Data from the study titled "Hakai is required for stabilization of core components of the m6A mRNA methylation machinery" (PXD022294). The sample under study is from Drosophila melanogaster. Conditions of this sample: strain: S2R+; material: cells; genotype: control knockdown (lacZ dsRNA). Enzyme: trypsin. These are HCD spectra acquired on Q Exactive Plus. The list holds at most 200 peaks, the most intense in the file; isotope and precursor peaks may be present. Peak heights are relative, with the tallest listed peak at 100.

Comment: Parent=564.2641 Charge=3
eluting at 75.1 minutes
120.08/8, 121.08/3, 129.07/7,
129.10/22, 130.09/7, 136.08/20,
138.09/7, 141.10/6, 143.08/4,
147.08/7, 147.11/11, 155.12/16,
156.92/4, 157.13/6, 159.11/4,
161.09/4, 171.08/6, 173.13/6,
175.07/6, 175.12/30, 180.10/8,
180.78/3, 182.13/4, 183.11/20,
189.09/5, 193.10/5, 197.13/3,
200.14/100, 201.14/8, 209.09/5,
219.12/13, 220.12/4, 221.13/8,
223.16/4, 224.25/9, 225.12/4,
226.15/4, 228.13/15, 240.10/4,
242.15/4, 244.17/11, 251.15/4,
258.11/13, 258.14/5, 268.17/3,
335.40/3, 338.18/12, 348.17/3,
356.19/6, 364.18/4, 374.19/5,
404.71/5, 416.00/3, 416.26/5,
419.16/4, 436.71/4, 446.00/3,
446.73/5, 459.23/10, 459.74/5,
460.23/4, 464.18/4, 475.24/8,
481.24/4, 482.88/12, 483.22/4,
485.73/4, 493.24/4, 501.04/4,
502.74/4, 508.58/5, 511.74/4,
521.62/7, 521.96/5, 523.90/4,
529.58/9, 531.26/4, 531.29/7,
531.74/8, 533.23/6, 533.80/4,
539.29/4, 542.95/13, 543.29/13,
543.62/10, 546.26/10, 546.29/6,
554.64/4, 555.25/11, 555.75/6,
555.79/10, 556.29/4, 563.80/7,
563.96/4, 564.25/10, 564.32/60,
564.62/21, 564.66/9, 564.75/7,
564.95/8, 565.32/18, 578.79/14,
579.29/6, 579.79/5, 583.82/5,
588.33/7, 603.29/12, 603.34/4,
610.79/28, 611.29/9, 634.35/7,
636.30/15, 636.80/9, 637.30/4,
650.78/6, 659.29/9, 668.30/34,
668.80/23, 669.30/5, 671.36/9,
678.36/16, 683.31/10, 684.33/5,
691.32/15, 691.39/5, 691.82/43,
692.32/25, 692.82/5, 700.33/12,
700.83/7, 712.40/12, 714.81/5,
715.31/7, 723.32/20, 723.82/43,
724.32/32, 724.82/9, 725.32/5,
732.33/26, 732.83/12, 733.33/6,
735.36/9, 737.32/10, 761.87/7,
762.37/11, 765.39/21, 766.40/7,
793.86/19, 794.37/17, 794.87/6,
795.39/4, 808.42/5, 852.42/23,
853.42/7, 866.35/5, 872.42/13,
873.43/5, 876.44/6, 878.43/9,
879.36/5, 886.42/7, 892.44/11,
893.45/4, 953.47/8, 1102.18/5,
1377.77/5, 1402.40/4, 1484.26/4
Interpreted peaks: {"175.12": "y1", "338.18": "y2", "475.24": "y3", "588.33": "y4", "735.36": "y5", "872.42": "y6", "436.71": "y6++", "610.79": "y9++", "668.30": "y10++", "732.33": "y11++", "228.13": "b2", "356.19": "b3", "671.36": "y5-CH4SO", "808.42": "y6-CH4SO", "404.71": "y6-CH4SO++", "578.79": "y9-CH4SO++", "636.30": "y10-CH4SO++", "659.29": "y10-H2O++", "700.33": "y11-CH4SO++", "723.32": "y11-H2O++", "723.82": "y11-NH3++", "200.14": "a2", "464.18": "internal QDGY", "136.08": "immonium Y", "201.14": "a2 13C", "579.29": "y9-CH4SO++ 13C", "579.79": "y9-CH4SO++ 13C2", "611.29": "y9++ 13C", "636.80": "y10-CH4SO++ 13C", "637.30": "y10-CH4SO++ 13C2", "668.80": "y10++ 13C", "669.30": "y10++ 13C2", "700.83": "y11-CH4SO++ 13C", "724.32": "y11-NH3++ 13C", "724.82": "y11-NH3++ 13C2", "732.83": "y11++ 13C", "733.33": "y11++ 13C2", "873.43": "y6 13C"}
Proposed peptides:
- NLQDGYQHM[+15.9949]LHYR | 99%
Mods: oxidation on M9
Formula: C73H107N23O22S
Mass error: +1.4 ppm
Backbone bonds with an ion: 9 of 12
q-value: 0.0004
Neutral mass: 1689.770 Da